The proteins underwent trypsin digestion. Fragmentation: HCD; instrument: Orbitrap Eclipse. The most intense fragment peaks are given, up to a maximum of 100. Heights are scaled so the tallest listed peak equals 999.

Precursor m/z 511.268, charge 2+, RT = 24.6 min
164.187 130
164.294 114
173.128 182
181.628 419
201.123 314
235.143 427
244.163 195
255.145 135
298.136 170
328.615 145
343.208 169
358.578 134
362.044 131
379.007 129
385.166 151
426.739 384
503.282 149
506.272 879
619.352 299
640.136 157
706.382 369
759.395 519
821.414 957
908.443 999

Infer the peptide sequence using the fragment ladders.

A neutral mass of 1020.521 Da follows from the precursor at m/z 511.268 with charge 2+.

The y series is read from the C-terminus and starts from water plus a proton (19.018):
y(n) 343.208: +324.190 = residues left unassigned
y(n) 506.272: +163.064 = Y
y(n) 619.352: +113.080 = L/I
y(n) 706.382: +87.030 = S
y(n) 821.414: +115.032 = D
y(n) 908.443: +87.029 = S
Spacing between the final y ion and MH+: 113.09 = L/I

From these steps alone: LSDSLY[324.190 Da]. Each L may be isoleucine.

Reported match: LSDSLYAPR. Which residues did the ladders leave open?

APR accounts for the 324.190 gap (calc. 324.191).
Total: 1020.524 Da calculated, 1020.521 Da from the precursor.

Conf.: 99%
Assigned peaks: 173.13 a2; 201.12 b2; 255.15 y2-NH3; 298.14 b3-H2O; 343.21 y3; 506.27 y4; 619.35 y5; 706.38 y6; 821.41 y7; 908.44 y8